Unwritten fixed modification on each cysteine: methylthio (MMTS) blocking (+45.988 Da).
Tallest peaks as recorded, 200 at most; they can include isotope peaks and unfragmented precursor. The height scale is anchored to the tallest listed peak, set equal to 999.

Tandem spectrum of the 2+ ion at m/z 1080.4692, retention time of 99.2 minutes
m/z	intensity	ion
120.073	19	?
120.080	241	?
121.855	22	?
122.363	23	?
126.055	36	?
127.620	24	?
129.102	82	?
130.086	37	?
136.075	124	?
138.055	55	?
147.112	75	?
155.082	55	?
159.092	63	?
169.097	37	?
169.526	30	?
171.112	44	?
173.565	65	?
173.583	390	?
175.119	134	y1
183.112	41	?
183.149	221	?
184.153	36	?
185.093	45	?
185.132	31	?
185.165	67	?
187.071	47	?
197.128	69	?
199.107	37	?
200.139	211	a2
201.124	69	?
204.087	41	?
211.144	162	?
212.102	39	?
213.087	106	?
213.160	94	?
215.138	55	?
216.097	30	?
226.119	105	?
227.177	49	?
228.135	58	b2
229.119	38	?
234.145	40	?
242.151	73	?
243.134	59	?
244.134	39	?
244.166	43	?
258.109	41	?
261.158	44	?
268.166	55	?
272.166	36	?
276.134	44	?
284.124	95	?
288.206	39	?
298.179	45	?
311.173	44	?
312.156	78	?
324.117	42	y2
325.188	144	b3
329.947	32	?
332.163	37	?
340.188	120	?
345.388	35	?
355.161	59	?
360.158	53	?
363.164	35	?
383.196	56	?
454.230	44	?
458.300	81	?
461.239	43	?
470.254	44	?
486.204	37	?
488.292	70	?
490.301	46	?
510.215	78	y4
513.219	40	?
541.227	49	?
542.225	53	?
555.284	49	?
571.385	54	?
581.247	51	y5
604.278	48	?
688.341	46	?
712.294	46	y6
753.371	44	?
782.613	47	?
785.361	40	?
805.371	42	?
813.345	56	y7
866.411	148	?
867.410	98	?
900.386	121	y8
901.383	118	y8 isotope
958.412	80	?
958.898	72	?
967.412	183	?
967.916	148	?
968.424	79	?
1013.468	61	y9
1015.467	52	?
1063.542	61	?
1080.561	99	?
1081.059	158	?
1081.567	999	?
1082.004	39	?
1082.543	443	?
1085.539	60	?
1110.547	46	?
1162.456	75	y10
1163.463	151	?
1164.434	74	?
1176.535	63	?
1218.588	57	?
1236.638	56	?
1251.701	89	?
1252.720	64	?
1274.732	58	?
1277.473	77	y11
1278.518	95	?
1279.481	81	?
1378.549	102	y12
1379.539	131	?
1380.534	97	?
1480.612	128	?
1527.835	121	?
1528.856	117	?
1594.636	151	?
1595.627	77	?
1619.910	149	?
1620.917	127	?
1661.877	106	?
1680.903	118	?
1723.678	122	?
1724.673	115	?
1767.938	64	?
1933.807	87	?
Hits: {"NLPIENTTDCLSTMASVCR": 0.99}
Modifications: only the fixed ones
Elemental formula: C85H146N24O31S5
Theoretical neutral mass: 2158.9189 Da
Mass error: +2.3 ppm
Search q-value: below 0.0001
Measured neutral mass: 2158.924 Da

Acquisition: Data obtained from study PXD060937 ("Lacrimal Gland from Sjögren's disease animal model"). Source species: Mus musculus. Recorded for this sample: material: lacrimal gland; strain: NOR/LtJ (NOD-derived); health: Sjögren's disease model (dry eye); time: 38 weeks of age; extract: urea lysate, S-Trap tryptic digest. The protease used was trypsin. Setup: Orbitrap Fusion ETD, HCD.